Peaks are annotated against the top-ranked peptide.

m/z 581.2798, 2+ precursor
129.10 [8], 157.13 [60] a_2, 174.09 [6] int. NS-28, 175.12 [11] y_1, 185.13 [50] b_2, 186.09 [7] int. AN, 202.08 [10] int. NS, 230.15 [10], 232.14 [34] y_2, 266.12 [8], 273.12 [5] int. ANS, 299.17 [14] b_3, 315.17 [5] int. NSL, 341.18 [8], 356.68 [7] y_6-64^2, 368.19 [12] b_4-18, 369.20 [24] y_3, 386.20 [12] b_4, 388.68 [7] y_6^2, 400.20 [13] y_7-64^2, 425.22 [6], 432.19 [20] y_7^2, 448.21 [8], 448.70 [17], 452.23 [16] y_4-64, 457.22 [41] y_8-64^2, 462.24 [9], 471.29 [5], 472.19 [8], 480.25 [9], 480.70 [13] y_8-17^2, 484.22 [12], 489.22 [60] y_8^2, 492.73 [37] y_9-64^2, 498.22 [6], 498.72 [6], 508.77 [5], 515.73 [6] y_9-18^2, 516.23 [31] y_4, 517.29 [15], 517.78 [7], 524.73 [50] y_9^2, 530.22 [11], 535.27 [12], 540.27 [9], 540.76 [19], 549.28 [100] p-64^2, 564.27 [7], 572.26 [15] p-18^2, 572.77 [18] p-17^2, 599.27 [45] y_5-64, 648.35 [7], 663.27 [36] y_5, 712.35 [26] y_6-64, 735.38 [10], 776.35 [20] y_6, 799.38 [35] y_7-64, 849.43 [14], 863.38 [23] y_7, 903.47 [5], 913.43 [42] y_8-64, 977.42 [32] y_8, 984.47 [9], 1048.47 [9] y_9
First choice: LANSLM(+15.99)M(+15.99)HGR [very high, 99%]
Mods: oxidation on M6 and oxidation on M7 | Chemical formula: C46H80N16O15S2 | Calculated mass: 1160.5430 Da | Mass error: +1.7 ppm | Matched intensity: 79% | Bonds covered: 9 of 9 | Protein: Small ribosomal subunit protein uS7 (rps-5, P49041) | Protein positions: 78-87 | Organism: Caenorhabditis elegans | Neutral mass: 1160.545 Da

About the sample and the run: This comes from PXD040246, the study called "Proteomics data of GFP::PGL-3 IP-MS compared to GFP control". The sample was obtained from Caenorhabditis elegans. Recorded for this sample: material: embryos; treatment: heat stress (26 °C); extract: GFP-Trap immunoprecipitation. Proteins were subjected to digestion with trypsin. The mass spectrometer used was Orbitrap Exploris 480, with HCD as the fragmentation method.